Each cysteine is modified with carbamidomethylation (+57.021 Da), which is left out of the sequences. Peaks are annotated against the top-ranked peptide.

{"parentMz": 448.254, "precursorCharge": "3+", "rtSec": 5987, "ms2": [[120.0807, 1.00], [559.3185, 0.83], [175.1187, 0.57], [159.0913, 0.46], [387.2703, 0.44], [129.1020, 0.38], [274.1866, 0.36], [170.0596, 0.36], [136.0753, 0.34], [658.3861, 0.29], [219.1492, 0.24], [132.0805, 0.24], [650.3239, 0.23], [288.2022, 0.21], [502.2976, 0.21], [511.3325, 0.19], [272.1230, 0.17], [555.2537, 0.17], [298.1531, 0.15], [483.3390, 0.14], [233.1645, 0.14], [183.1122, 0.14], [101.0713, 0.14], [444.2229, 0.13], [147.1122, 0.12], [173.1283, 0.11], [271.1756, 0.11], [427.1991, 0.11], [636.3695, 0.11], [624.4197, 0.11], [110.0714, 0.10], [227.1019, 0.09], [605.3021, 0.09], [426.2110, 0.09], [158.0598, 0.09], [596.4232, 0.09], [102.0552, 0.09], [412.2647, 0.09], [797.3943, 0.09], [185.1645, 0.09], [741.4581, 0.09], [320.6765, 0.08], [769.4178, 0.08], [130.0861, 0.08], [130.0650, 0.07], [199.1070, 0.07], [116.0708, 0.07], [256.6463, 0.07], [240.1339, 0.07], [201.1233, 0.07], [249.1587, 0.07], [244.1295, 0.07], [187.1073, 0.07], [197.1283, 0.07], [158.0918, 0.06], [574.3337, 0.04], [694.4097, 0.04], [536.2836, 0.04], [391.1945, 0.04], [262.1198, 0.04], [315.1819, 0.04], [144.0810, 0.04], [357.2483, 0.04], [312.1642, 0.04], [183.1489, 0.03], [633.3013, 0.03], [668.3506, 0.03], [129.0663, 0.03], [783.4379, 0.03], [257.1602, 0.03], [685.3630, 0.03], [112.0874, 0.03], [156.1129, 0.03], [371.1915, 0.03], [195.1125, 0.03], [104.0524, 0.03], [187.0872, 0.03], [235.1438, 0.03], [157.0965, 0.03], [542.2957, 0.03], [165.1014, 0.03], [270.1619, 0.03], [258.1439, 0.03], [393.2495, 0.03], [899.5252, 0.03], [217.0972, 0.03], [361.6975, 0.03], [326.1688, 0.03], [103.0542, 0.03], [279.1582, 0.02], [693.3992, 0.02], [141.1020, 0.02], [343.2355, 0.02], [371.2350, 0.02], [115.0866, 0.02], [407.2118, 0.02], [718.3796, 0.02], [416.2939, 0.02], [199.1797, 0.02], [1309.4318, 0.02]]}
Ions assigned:
y1	175.1187
y2	288.2022
y3	387.2703
y4	502.2976
y5	559.3185
y6	658.3861
y8	899.5252
b2	315.1819
b2^2+	158.0918
b3	444.2229
b4^2+	279.1582
b5	685.3630
y2-NH3	271.1756
y5-NH3	542.2957
y7-NH3	769.4178
b2-NH3	298.1531
b3-H2O	426.2110
b3-NH3	427.1991
int(VGD)	272.1230
int(EIQ)	371.1915
immonium Q	101.0713
immonium E	102.0552
immonium R-NH3	112.0874
immonium W	159.0913
Peptide call: WKEIQVGDVIR
Estimated confidence: 99%
Chemical formula: C61H99N17O17
Theoretical neutral mass: 1341.7405 Da
Intensity explained: 38%
From protein: Phospholipid-transporting ATPase IC (ATP8B1, O43520)
Location: 191-201
Taxon: Homo sapiens
Neutral mass: 1341.740 Da

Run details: The specimen is from Homo sapiens. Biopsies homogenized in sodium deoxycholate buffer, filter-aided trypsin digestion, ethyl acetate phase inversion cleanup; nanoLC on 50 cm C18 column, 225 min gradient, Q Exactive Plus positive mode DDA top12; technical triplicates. Sample conditions: material: colon mucosa biopsy; clinical group: rheumatoid arthritis, gastrointestinal healthy; method: label-free LC-MS/MS, Q Exactive Plus, positive DDA. The proteins were cleaved with trypsin. Spectra were acquired by HCD fragmentation.